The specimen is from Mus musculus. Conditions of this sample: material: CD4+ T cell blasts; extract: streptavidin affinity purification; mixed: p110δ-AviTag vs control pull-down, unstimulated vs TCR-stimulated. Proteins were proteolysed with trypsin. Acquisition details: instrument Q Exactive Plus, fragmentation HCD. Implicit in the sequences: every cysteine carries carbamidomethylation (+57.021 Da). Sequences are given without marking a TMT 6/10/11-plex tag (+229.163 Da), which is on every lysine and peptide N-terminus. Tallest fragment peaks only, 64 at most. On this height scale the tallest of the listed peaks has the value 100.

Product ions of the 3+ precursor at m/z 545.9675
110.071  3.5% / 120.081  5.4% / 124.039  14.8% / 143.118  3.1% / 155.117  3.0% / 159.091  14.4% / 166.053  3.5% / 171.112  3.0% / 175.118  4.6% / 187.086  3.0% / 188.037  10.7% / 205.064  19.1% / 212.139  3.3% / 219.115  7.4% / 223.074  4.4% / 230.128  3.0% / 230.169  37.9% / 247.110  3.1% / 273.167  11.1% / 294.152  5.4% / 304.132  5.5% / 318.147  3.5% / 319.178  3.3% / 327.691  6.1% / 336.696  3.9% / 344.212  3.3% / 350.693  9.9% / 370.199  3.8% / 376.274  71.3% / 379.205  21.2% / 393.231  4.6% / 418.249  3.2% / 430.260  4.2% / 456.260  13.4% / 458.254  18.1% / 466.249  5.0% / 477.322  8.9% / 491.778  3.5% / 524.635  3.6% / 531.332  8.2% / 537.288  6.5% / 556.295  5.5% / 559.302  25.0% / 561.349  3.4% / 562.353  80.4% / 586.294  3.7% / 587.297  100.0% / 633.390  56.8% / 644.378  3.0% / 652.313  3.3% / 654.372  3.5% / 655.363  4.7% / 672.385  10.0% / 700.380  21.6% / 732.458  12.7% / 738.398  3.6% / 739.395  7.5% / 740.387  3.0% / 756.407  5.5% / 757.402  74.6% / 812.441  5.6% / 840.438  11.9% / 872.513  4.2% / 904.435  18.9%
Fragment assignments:
376.274,y(1) +K
562.353,y(2) +W
633.390,y(3) +A
732.458,y(4) +V
344.212,b(2) +GG
458.254,b(3) +N
587.297,b(4) +E
700.380,b(5) +I
757.402,b(6) +G
904.435,b(7) +M(+15.99)
273.167,y(2)-NH3 2+
872.513,y(6)-CH4SO
739.395,b(6)-H2O
840.438,b(7)-CH4SO
430.260,a(3)
559.302,a(4)
672.385,a(5)
524.635,prec-CH4SO 3+
143.118,int. IG-CO
171.112,int. IG
205.064,int. GM(+15.99)
219.115,int. M(+15.99)V-CO
247.110,int. M(+15.99)V
304.132,int. GM(+15.99)V
318.147,int. IGM(+15.99)
159.091,immonium W
230.169,whole tag
Call: GGNEIGM(+15.99)VAWK
Probability: 99%
Mods: oxidation on M7 | Formula: C67[13C]8H120N16[15N]2O20S | Share of listed intensity explained: 75% | Cleavages seen: 9 of 10 | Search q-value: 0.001 | Specificity: one end was not made by the enzyme